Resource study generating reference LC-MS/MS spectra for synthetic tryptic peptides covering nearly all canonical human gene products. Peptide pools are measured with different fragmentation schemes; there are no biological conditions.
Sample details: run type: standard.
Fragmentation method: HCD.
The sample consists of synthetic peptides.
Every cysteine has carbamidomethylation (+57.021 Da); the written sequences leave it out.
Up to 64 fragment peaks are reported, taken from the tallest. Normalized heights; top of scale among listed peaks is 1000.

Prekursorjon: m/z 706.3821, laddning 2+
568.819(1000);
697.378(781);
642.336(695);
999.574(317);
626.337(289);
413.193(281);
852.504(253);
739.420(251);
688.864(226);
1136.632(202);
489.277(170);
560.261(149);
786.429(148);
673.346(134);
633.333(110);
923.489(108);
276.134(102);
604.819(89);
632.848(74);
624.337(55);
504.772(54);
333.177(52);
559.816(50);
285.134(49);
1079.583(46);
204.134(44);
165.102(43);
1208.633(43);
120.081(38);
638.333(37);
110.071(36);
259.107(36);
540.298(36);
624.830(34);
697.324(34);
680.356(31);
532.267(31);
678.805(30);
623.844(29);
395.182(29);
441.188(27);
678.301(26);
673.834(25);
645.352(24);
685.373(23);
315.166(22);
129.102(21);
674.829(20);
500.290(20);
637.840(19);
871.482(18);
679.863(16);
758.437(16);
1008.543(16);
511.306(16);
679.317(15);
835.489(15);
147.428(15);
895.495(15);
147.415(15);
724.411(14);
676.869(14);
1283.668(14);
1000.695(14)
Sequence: FQHFLLHREGK
Confidence: confident, 99%
Next best: none found
Mods: none | Elemental formula: C66H98N20O15 | Cleavages seen: 10 of 10
Fragment assignments:
y2 +GK: 204.134
y3 +E: 333.177
y4 +R: 489.277
y5 +H: 626.337
y6 +L: 739.420
y7 +L: 852.504
y8 +F: 999.574
y8^2+: 500.290
y9 +H: 1136.632
y9^2+: 568.819
y10^2+ +Q: 632.848
b2 +FQ: 276.134
b3 +H: 413.193
b4 +F: 560.261
b5 +L: 673.346
b6 +L: 786.429
b7 +H: 923.489
b8 +R: 1079.583
b8^2+: 540.298
b9 +E: 1208.633
b9^2+: 604.819
b10^2+ +G: 633.333
y1-H2O: 129.102
y3-H2O: 315.166
y9-H2O^2+: 559.816
y10-H2O^2+: 623.844
b2-NH3: 259.107
b3-H2O: 395.182
a4: 532.267
a5: 645.352
a6: 758.437
a7: 895.495
precursor-H2O^2+: 697.378
int(HF): 285.134
int(HFLL): 511.306
imm. H: 110.071
imm. F: 120.081